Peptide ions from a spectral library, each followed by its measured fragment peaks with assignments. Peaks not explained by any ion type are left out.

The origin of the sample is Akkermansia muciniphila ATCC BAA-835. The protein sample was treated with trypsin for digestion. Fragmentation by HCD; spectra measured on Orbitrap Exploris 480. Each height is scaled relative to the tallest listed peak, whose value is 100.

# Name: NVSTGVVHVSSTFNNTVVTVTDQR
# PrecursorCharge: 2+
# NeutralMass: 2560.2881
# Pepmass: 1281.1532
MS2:
175.1187=11 = y(1) | 186.1234=7 = a(2) | 214.1183=9 = b(2) | 237.1343=8 = internal VH | 303.1772=100 = y(2)
336.2025=5 = internal VVH | 418.2040=8 = y(3) | 441.2095=8 = b(5)-H2O | 459.2195=8 = b(5) | 519.2521=26 = y(4)
530.2935=9 = a(6) | 540.2778=6 = b(6)-H2O | 541.2638=8 = b(6)-NH3 | 558.2879=23 = b(6) | 618.3196=13 = y(5)
639.3448=4 = b(7)-H2O | 640.3326=7 = b(7)-NH3 | 657.3556=17 = b(7) | 719.3677=40 = y(6) | 766.4211=12 = a(8)
794.4153=54 = b(8) | 818.4359=28 = y(7) | 865.4903=9 = a(9) | 876.4560=5 = b(9)-NH3 | 893.4835=61 = b(9)
917.5070=10 = y(8) | 952.9771=29 = y(17)++ | 980.5170=15 = b(10) | 1002.5126=14 = y(18)++ | 1018.5544=8 = y(9)
1067.5449=5 = b(11) | 1132.5873=11 = y(10) | 1174.5920=19 = y(22)++ | 1246.6373=13 = y(11) | 1272.1476=18 = precursor-H2O++
1272.6425=71 = precursor-NH3++ | 1393.7078=10 = y(12) | 1494.7520=7 = y(13) | 1581.7904=11 = y(14) | 1668.8262=43 = y(15)
1743.8759=4 = b(17) | 1767.8950=16 = y(16) | 1842.9309=6 = b(18) | 1904.9478=14 = y(17)
Match probability: 99%

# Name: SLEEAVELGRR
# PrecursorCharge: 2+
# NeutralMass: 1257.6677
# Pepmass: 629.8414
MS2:
102.0550=7 = immonium E | 112.0871=11 = immonium R-NH3 | 173.1282=100 = a(2) | 175.1186=79 = y(1) | 201.1233=70 = b(2)
259.0926=13 = internal EE | 315.6894=8 = y(5)++ | 330.1676=30 = b(3) | 371.2171=23 = y(3)-NH3 | 388.2405=14 = y(3)
400.7403=88 = y(7)++ | 441.1945=8 = b(4)-H2O | 456.2537=11 = y(8)-H2O++ | 459.2073=33 = b(4) | 465.2624=94 = y(8)++
484.2988=24 = y(4)-NH3 | 501.3268=64 = y(4) | 512.2391=17 = b(5)-H2O | 529.7853=72 = y(9)++ | 530.2514=23 = b(5)
586.3192=13 = y(10)++ | 613.3410=68 = y(5)-NH3 | 620.8387=64 = precursor-H2O++ | 621.3306=33 = precursor-NH3++ | 712.4053=48 = y(6)-NH3
729.4399=35 = y(6) | 783.4459=52 = y(7)-NH3 | 800.4746=27 = y(7) | 912.4933=48 = y(8)-NH3 | 929.5168=25 = y(8)
1041.5287=47 = y(9)-NH3 | 1058.5562=25 = y(9) | 1084.5594=47 = b(10)
Match probability: 99%

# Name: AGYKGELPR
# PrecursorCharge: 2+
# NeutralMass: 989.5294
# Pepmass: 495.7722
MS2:
101.0710=2 = a(2) | 102.0550=1 = immonium E | 112.0870=2 = immonium R-NH3 | 129.0661=3 = b(2) | 136.0755=34 = immonium Y
158.0921=1 = y(1)-NH3 | 175.1186=8 = y(1) | 255.1447=6 = y(2)-NH3 | 272.1720=6 = y(2) | 292.1271=2 = b(3)
292.1649=8 = internal YK | 341.6971=5 = y(6)-NH3++ | 349.1852=1 = internal GYK | 350.2108=22 = y(6)++ | 385.2561=10 = y(3)
428.2485=1 = internal KGEL | 431.7428=9 = y(7)++ | 460.2540=16 = y(8)++ | 477.2444=2 = b(5) | 486.7667=5 = precursor-H2O++
514.2977=7 = y(4) | 571.3195=100 = y(5) | 606.2894=2 = b(6) | 682.3805=1 = y(6)-NH3 | 699.4145=31 = y(6)
719.3700=4 = b(7) | 862.4786=5 = y(7) | 919.4982=2 = y(8)
Match probability: 99%

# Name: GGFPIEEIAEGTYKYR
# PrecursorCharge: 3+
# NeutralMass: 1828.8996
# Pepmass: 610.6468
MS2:
102.0552=5 = immonium E | 120.0807=100 = immonium F | 175.1185=9 = y(1) | 340.1861=8 = internal PIE | 372.1757=8 = internal IEE
394.2103=5 = y(6)++ | 469.2289=17 = internal PIEE | 494.2513=6 = y(8)++ | 523.6038=41 = y(13)+++ | 615.3111=9 = y(10)++
670.8279=11 = y(11)-H2O++ | 671.3300=11 = y(11)-H2O++ isotope | 679.8331=34 = y(11)++ | 736.3778=23 = y(12)++ | 784.9019=33 = y(13)++
787.4114=21 = y(6) | 916.4542=14 = y(7) | 987.4875=27 = y(8) | 1100.5760=14 = y(9) | 1229.6147=7 = y(10)
1358.6464=8 = y(11)
Match probability: 90%

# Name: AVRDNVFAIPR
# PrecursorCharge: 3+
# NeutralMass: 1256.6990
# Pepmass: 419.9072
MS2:
120.0806=82 = immonium F | 143.1174=4 = a(2) | 158.0927=3 = y(1)-NH3 | 175.1186=18 = y(1) | 191.1180=5 = internal FA-CO
219.1120=6 = internal FA | 255.1447=18 = y(2)-NH3 | 272.1712=28 = y(2) | 278.6479=3 = b(5)++ | 302.1853=4 = y(5)++
327.2122=2 = b(3) | 328.1801=2 = b(6)++ | 385.2551=21 = y(3) | 442.2404=4 = b(4) | 456.2921=100 = y(4)
528.2894=9 = a(5) | 539.2564=4 = b(5)-NH3 | 544.3008=5 = y(9)++ | 556.2828=64 = b(5) | 603.3607=65 = y(5)
627.3560=41 = a(6) | 655.3514=54 = b(6) | 802.4197=6 = b(7) | 873.4575=8 = b(8)
Match probability: 99%